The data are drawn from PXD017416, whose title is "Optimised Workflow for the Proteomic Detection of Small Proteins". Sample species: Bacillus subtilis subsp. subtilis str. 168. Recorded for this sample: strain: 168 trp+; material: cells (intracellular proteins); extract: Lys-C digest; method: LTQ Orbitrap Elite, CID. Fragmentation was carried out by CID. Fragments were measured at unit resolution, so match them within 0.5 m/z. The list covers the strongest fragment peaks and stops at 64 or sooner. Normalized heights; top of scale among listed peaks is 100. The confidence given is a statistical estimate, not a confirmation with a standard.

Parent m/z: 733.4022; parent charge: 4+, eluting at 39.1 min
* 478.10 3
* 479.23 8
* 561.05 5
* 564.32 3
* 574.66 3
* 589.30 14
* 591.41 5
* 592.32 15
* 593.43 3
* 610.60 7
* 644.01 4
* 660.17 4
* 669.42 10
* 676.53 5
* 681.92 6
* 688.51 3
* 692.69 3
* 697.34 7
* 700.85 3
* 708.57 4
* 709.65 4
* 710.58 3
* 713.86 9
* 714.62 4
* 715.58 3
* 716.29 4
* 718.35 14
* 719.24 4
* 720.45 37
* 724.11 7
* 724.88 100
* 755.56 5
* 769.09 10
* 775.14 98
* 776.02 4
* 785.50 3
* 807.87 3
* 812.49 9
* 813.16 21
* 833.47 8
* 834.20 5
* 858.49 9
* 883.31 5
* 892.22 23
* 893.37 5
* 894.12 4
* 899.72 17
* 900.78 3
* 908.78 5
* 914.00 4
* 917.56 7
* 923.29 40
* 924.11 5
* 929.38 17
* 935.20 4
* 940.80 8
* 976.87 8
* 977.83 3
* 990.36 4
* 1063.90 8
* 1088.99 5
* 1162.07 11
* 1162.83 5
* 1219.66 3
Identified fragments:
479.23 b4-NH3
589.30 y16³⁺
592.32 b5-NH3 or y10²⁺
755.56 y7
775.14 y21³⁺
812.49 y22³⁺
858.49 y23³⁺
892.22 y24³⁺
940.80 y17²⁺
1063.90 y19²⁺
1162.07 y21²⁺
Sequence: QETHLPVFVDVTHSTGRRDLLLPTAK
Assignment confidence: 0.98
Alternative assignments: none
Share of listed intensity explained: 31% | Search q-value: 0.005 | Protein: Protein AroA(G) (aroA, P39912) | Location: 284-309 | Neutral mass: 2929.580 Da | Order not shown by the fragments: Q1-E2, P6-V7, F8-V9, V11-D19, L20-K26